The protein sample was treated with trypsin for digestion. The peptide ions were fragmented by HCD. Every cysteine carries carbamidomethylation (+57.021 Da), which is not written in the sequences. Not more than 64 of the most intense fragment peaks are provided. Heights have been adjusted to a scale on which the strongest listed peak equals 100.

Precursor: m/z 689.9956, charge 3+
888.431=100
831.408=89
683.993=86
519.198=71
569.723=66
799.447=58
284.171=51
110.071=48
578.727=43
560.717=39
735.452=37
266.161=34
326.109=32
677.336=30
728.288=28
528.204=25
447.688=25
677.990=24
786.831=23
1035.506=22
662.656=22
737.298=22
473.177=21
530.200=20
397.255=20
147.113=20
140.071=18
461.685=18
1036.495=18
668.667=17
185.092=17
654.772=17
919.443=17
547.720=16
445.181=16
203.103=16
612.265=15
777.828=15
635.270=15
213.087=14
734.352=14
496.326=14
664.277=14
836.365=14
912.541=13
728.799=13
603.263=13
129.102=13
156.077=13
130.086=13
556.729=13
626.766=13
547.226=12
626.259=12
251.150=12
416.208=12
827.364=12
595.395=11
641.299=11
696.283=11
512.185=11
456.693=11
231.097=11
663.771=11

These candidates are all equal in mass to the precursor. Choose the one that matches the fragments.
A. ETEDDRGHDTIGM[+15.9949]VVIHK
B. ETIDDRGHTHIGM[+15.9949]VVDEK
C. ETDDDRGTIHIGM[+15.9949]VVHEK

Answer: A, ETEDDRGHDTIGM[+15.9949]VVIHK. The b and y ion matches total 15 for A, 3 for B and 3 for C.

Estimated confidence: confident
Annotation: 110.071 (H immonium), 129.102 (y1-H2O+), 130.086 (y1-NH3+), 147.113 (y1+), 203.103 (a2+), 213.087 (b2-H2O+), 231.097 (b2+), 251.150 (internal-IH), 266.161 (y2-H2O+), 284.171 (y2+), 397.255 (y3+), 461.685 (b8-H2O++), 496.326 (y4+), 519.198 (b9-H2O++), 528.204 (b9++), 569.723 (b10-H2O++), 578.727 (b10++), 595.395 (y5+), 626.259 (b11-H2O++), 626.766 (b11-H2O++ 13C), 635.270 (b11++), 654.772 (b12-H2O++), 668.667 (precursor-CH4SO+++), 683.993 (precursor-H2O+++), 728.288 (b6-H2O+), 735.452 (y7-CH4SO+), 737.298 (b13++), 777.828 (b14-H2O++), 786.831 (b14++), 799.447 (y7+), 827.364 (b15-H2O++), 836.365 (b15++), 912.541 (y8+), 919.443 (y16++)